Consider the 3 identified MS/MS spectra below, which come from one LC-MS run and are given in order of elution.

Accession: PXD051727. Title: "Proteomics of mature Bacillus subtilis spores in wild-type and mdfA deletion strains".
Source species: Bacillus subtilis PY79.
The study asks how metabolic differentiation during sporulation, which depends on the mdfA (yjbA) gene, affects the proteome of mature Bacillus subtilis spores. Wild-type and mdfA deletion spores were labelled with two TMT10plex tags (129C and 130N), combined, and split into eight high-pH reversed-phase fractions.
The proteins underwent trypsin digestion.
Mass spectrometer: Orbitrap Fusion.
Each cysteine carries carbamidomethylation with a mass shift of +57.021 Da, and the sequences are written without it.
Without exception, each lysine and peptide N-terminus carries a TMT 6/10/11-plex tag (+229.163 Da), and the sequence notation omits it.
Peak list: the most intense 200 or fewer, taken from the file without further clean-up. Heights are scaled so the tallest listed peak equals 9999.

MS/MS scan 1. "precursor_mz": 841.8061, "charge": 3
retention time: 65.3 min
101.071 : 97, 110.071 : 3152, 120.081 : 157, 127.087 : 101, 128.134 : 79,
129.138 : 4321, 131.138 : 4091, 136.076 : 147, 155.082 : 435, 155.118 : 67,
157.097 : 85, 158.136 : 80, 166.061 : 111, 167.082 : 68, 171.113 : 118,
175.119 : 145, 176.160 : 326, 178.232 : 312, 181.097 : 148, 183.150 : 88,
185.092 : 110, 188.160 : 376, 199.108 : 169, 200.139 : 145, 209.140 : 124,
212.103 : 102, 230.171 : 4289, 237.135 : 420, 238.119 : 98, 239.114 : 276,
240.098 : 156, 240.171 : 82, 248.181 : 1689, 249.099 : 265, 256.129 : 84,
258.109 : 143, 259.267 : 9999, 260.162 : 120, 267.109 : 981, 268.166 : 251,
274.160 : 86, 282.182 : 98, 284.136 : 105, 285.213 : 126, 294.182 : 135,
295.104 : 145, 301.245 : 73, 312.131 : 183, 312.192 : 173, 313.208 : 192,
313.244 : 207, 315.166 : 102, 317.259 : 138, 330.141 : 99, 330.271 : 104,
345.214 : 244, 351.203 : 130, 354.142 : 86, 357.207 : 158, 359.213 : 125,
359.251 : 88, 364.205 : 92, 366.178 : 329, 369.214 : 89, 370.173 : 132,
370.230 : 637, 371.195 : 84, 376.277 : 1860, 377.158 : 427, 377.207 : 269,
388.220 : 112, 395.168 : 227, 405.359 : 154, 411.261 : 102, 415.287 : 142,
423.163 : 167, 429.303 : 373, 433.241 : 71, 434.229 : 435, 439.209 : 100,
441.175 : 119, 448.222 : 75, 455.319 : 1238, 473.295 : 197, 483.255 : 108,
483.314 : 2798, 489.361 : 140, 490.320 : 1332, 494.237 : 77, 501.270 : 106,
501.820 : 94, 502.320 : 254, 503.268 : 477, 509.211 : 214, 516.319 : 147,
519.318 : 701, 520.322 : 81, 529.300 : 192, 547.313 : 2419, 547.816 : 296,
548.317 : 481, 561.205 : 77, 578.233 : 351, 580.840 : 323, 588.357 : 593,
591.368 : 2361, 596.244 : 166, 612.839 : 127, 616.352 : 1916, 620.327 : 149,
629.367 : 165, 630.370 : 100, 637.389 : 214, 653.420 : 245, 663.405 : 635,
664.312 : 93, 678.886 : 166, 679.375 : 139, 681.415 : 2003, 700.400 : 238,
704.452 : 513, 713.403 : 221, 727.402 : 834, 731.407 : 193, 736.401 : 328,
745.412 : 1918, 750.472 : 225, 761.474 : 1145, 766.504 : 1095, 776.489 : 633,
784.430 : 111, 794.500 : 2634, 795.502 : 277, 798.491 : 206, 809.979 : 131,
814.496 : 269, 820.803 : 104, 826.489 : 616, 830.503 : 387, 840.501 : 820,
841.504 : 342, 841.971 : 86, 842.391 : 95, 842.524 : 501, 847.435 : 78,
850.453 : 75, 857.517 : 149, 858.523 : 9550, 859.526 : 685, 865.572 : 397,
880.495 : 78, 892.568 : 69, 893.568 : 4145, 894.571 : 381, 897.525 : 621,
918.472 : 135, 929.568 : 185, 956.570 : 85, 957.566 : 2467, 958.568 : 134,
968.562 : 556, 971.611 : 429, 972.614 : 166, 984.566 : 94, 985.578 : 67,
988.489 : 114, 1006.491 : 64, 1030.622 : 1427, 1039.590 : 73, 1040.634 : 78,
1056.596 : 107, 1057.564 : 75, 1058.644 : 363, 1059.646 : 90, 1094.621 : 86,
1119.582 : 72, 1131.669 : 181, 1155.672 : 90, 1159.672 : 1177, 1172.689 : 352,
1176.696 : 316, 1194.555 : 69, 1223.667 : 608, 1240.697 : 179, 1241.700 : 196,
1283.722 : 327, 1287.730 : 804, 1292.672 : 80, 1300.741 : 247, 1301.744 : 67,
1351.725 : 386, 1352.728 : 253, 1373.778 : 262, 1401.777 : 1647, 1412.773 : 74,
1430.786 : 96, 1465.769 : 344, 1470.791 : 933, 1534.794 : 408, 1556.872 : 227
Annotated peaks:
* 858.52 = y6
* 129.14 = reporter
* 230.17 = cleaved tag
* 893.57 = b7-CH4SO
* 131.14 = reporter
* 110.07 = immonium H
* 483.31 = b3-CH4SO
* 794.50 = b6-CH4SO
* 957.57 = b7
* 547.31 = b3
* 591.37 = y3
* 681.42 = b5-CH4SO
* 745.41 = b5
* 376.28 = y1
* 1401.78 = b11-CH4SO
* 1030.62 = b8-CH4SO
* 490.32 = y2
* 1159.67 = b9-CH4SO
* 761.47 = y5
* 727.40 = b5-H2O
* 1287.73 = b10-CH4SO
* 519.32 = a3
* 859.53 = y6 isotope
* 370.23 = b2-CH4SO
* 1223.67 = b9
* 704.45 = y4
* 548.32 = internal PTIVH
* 434.23 = b2
* 971.61 = y7
* 377.16 = internal HEQ-H2O
* 1534.79 = b12-H2O
* 1351.73 = b10
* 894.57 = b7-CH4SO isotope
* 1058.64 = y8
* 1172.69 = y9
* 1465.77 = b11
* 366.18 = internal VHE
* 1283.72 = y10-NH3
* 795.50 = b6-CH4SO isotope
* 377.21 = b1
* 1352.73 = b10 isotope
* 268.17 = internal GIP
* 1300.74 = y10
* 395.17 = internal HEQ
* 509.21 = internal HEQN
* 473.30 = y2-NH3
* 529.30 = b3-H2O
* 929.57 = a7
* 312.13 = internal QNS-H2O
* 312.19 = internal IPT
* 972.61 = y7 isotope
* 294.18 = internal IPT-H2O
* 958.57 = b7 isotope
* 483.26 = internal PGITN
* 411.26 = internal PTIV
* 315.17 = internal NSL
* 330.14 = internal QNS
* 101.07 = immonium Q
* 1059.65 = y8 isotope
* 369.21 = internal GIPT
* 359.25 = y1-NH3
* 1094.62 = b8
* 520.32 = a3 isotope
* 128.13 = reporter
* 1040.63 = y8-H2O
* 494.24 = internal VHEQ
* 1412.77 = y11-NH3
* 1301.74 = y10 isotope
Peptide call: M[Oxidation]GIPTIVHEQNSLPGITNK
Match confidence: confident, 99%
Close rivals: -
Protein: UDP-N-acetylglucosamine--N-acetylmuramyl-(pentapeptide) pyrophosphoryl-undecaprenol N-acetylglucosamine transferase (murG, P37585); Organism: Bacillus subtilis; Neutral mass: 2522.396 Da; Order not shown by the fragments: P4-T5, I6-V7

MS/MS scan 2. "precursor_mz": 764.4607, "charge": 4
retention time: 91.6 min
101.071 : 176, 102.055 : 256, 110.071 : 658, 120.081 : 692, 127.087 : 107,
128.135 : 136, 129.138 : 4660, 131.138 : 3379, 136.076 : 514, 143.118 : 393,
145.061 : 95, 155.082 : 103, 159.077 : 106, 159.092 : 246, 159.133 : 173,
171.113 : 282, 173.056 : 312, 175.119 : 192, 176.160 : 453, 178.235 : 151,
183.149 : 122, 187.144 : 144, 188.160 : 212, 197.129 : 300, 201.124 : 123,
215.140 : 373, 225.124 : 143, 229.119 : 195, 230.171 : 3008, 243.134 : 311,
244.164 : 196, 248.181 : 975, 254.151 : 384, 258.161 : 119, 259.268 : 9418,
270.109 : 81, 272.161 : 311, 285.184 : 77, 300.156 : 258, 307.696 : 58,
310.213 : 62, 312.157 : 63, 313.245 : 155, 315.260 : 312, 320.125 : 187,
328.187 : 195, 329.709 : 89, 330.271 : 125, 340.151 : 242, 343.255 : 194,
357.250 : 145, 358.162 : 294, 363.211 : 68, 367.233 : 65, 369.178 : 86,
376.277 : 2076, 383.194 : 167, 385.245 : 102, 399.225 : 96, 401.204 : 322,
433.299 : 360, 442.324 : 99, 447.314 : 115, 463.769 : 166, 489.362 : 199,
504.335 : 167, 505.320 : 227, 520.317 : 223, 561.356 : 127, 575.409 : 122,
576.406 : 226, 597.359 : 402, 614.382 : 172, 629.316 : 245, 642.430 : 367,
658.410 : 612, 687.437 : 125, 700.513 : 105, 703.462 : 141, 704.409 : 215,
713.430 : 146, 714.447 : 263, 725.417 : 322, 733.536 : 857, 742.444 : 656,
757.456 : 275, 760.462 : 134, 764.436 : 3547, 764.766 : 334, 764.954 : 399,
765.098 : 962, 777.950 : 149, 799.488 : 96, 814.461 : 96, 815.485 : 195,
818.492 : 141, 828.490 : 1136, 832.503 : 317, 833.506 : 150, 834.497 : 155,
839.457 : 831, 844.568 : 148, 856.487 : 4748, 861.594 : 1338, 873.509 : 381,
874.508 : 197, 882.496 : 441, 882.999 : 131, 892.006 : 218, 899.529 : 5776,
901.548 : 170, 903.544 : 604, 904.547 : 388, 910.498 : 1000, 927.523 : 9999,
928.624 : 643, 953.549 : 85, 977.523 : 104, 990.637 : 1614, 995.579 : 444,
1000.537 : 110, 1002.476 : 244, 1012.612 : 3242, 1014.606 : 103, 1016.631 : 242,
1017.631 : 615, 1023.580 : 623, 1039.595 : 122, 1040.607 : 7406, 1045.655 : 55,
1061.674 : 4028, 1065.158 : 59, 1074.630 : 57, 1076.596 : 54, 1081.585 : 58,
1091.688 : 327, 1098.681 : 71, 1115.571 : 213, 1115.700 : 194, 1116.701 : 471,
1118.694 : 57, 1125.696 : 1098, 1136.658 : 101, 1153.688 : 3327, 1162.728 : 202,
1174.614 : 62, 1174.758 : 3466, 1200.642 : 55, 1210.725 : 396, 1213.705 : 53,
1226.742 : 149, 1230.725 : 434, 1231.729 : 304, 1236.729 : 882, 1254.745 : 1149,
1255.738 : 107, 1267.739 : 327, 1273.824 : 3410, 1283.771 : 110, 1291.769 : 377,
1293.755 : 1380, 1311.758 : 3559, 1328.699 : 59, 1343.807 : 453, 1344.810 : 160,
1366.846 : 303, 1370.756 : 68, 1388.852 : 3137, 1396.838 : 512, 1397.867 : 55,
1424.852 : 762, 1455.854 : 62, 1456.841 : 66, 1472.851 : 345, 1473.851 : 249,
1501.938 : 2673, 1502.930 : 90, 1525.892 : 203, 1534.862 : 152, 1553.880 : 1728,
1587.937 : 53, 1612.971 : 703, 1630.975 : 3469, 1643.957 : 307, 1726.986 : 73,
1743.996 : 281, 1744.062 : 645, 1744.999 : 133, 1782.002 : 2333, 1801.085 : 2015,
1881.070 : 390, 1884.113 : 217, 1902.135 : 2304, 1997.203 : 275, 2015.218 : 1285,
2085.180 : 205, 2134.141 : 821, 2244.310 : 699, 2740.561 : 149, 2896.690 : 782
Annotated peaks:
* 927.52 = b6
* 1040.61 = b7
* 899.53 = a6
* 856.49 = b5
* 129.14 = reporter
* 1061.67 = y5
* 1311.76 = b10
* 1630.98 = y10
* 1174.76 = y6
* 1273.82 = y7
* 131.14 = reporter
* 1153.69 = b8
* 1012.61 = a7
* 1388.85 = y8
* 230.17 = cleaved tag
* 1501.94 = y9
* 1782.00 = b14
* 1902.14 = y13
* 376.28 = y1
* 1801.09 = y12
* 1553.88 = b12
* 990.64 = y4
* 1293.76 = b10-H2O
* 861.59 = y3
* 2015.22 = y14
* 1254.75 = b9
* 828.49 = a5
* 1125.70 = a8
* 910.50 = b6-NH3
* 1236.73 = b9-H2O
* 733.54 = y2
* 839.46 = b5-NH3
* 1424.85 = b11
* 1612.97 = y10-H2O
* 742.44 = b4
* 1744.06 = y11
* 1023.58 = b7-NH3
* 882.50 = b14-H2O^2
* 597.36 = b3-NH3
* 143.12 = internal GI-CO
* 1881.07 = b15
* 254.15 = internal LTG-H2O
* 215.14 = internal LT
* 401.20 = internal TGIE
* 725.42 = b4-NH3
* 243.13 = internal IE
* 272.16 = internal LTG
* 197.13 = internal LT-H2O
* 358.16 = internal ELD
* 171.11 = internal GI
* 1997.20 = y14-H2O
* 714.45 = a4
* 300.16 = internal GIE
* 102.06 = immonium E
* 340.15 = internal ELD-H2O
* 1884.11 = y13-H2O
* 704.41 = b11-NH3^2
* 1525.89 = a12
* 229.12 = internal EV
* 328.19 = internal LDV
* 101.07 = immonium Q
* 614.38 = b3
* 1226.74 = a9
* 844.57 = y3-NH3
* 187.14 = internal LT-CO
* 225.12 = internal IE-H2O
* 128.14 = reporter
* 883.00 = b14-H2O^2 isotope
* 201.12 = internal EV-CO
* 258.16 = b2^2
* 1283.77 = a10
* 1255.74 = b9 isotope
* 159.08 = internal TG
* 385.25 = internal ILTG
* 1136.66 = b8-NH3
* 399.23 = internal DVLA
* 1502.93 = y9 isotope
* 363.21 = b4-NH3^2
* 307.70 = b3^2
Peptide call: REVQNAILTGIELDVLAEQKK
Match confidence: confident, 99%
Close rivals: -
Protein: Uncharacterized protein YutG (yutG, O32124); Organism: Bacillus subtilis; Neutral mass: 3053.814 Da; Order not shown by the fragments: R1-E2

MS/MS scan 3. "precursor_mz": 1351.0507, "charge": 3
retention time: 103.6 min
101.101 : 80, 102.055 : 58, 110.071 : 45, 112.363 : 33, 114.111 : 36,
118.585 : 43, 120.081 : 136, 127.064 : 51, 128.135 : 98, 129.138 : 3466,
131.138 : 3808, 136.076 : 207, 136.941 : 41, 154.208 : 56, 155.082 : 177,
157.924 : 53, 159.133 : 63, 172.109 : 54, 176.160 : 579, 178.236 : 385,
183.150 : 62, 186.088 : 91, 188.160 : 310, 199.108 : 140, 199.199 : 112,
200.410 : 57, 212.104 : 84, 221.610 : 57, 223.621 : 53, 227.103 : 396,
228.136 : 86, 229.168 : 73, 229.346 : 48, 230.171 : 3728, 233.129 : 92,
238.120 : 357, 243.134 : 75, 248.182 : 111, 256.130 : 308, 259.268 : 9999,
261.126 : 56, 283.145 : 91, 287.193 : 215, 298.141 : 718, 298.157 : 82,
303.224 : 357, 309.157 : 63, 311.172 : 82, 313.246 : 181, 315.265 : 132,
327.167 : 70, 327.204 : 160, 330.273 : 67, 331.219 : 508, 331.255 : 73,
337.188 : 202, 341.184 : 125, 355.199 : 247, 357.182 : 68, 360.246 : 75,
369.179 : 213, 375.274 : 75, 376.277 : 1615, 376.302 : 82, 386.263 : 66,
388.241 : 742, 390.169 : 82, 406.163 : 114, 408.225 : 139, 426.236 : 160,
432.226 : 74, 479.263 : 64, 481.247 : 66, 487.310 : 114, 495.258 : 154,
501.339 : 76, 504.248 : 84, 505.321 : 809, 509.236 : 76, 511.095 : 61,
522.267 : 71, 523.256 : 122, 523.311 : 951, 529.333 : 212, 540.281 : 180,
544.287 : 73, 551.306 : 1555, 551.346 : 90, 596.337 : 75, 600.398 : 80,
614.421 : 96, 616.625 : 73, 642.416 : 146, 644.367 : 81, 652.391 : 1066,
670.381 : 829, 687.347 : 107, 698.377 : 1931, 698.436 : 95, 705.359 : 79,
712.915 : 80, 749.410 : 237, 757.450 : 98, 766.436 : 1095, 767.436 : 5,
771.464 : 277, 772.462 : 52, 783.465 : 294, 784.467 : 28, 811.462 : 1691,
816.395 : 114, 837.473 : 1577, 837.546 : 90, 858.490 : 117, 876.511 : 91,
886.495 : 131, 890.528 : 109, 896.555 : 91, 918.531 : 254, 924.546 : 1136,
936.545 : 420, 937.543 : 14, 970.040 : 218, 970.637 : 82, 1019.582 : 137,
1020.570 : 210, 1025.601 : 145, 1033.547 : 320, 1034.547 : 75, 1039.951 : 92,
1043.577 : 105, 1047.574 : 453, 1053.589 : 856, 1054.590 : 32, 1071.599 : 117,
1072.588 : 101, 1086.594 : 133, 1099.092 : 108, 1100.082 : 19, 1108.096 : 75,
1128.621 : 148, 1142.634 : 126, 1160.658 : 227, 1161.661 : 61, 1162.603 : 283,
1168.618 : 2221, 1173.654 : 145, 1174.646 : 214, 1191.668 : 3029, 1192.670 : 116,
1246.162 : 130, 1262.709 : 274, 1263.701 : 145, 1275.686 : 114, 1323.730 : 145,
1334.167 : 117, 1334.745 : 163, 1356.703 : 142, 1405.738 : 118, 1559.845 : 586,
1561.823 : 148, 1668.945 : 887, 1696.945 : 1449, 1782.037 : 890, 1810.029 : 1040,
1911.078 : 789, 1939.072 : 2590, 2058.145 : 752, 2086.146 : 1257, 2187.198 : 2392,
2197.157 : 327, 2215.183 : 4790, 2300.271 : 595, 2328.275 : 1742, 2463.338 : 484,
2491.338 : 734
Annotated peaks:
* 2215.18 = b15
* 131.14 = reporter
* 230.17 = cleaved tag
* 129.14 = reporter
* 1191.67 = y9
* 1939.07 = b13
* 2187.20 = a15
* 1168.62 = b8
* 698.38 = b4
* 2328.28 = b16
* 811.46 = b5
* 376.28 = y1
* 837.47 = y5
* 551.31 = b3
* 1696.95 = b11
* 2086.15 = b14
* 924.55 = b6
* 766.44 = y4
* 652.39 = y3
* 1810.03 = b12
* 523.31 = a3
* 1782.04 = a12
* 1668.95 = a11
* 1053.59 = b7
* 670.38 = a4
* 505.32 = y2
* 1911.08 = a13
* 2058.15 = a14
* 388.24 = b2
* 2491.34 = b17
* 298.14 = internal PEA
* 2300.27 = a16
* 1559.85 = y13
* 331.22 = b1
* 2463.34 = a17
* 936.55 = y6
* 227.10 = internal PE
* 238.12 = internal PGT-H2O
* 303.22 = a1
* 2197.16 = b15-H2O
* 256.13 = internal PGT
* 783.47 = a5
* 1262.71 = y10
* 918.53 = y6-H2O
* 355.20 = internal PGTV
* 749.41 = y4-NH3
* 970.04 = b13^2
* 1174.65 = y9-NH3
* 369.18 = internal PEAA
* 529.33 = internal GNK
* 1020.57 = y7-NH3
* 136.08 = immonium Y
* 540.28 = internal PGTVAN
* 155.08 = internal PG
* 426.24 = internal PGTVA
* 642.42 = internal GNKI
* 1173.65 = y9-H2O
* 1025.60 = a7
* 199.11 = internal PE-CO
* 1019.58 = y7-H2O
* 120.08 = immonium F
* 1246.16 = b17^2
* 523.26 = internal PEAAPG
* 1192.67 = y9 isotope
* 406.16 = internal EFE
* 487.31 = y2-H2O
* 1099.09 = b15-H2O^2
* 1043.58 = b14^2
* 128.14 = reporter
* 233.13 = internal YP-CO
* 896.56 = a6
* 186.09 = internal AN
* 390.17 = internal YPE
* 600.40 = internal KIE
* 243.13 = internal LE
* 1108.10 = b15^2
* 360.25 = a2
* 596.34 = y9^2
* 432.23 = internal VANF
* 327.17 = internal APGT
* 481.25 = internal GYFL
* 102.06 = immonium E
* 261.13 = internal YP
* 1054.59 = b7 isotope
* 784.47 = a5 isotope
* 937.54 = y6 isotope
* 767.44 = y4 isotope
Peptide call: TGYFLLEDGNKIEFELYPEAAPGTVANFEK as its M+1 isotope
Match confidence: fairly confident, 90%
Close rivals: -
Neutral mass: 4050.130 Da (M+1 peak); Order not shown by the fragments: G9-K11, P18-A20, P22-T24